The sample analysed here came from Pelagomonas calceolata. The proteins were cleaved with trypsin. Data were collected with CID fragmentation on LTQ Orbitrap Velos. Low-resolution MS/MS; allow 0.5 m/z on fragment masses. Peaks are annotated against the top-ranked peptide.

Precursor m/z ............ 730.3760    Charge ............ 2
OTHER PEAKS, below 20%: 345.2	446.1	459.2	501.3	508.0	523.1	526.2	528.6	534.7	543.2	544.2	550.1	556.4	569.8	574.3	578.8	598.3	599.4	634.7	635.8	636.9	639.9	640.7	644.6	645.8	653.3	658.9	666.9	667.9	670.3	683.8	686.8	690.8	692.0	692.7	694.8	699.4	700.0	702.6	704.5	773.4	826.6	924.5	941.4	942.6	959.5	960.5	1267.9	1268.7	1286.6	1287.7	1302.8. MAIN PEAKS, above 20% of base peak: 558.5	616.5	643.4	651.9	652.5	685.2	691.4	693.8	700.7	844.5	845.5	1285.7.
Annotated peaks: 446.1 -> y4; 574.3 -> y5 +Q; 773.4 -> y7 +AQ; 844.5 -> y8 +A; 959.5 -> y9 +D; 558.5 -> y10++ +R; 345.2 -> b1 +(+229.16)-D; 501.3 -> b2 +R; 616.5 -> b3 +D; 508.0 -> b7++; 578.8 -> b9++ +AA; 1285.7 -> b10 +E; 643.4 -> b10++; 556.4 -> y5-H2O; 941.4 -> y9-H2O; 598.3 -> b3-H2O; 599.4 -> b3-NH3; 670.3 -> b4-NH3; 845.5 -> y8 M+1; 960.5 -> y9 M+1; 1286.6 -> b10 M+1
Possible identities:
1) (+229.16)-DRDAAQQAAER (confidence 0.99)
Formula: C55[13C]4H99N20[15N]O22 | Calculated monoisotopic mass: 1458.7378 Da | Precursor error: -0.2 ppm | Explained intensity: 47% | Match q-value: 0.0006 | Measured neutral mass: 1458.737 Da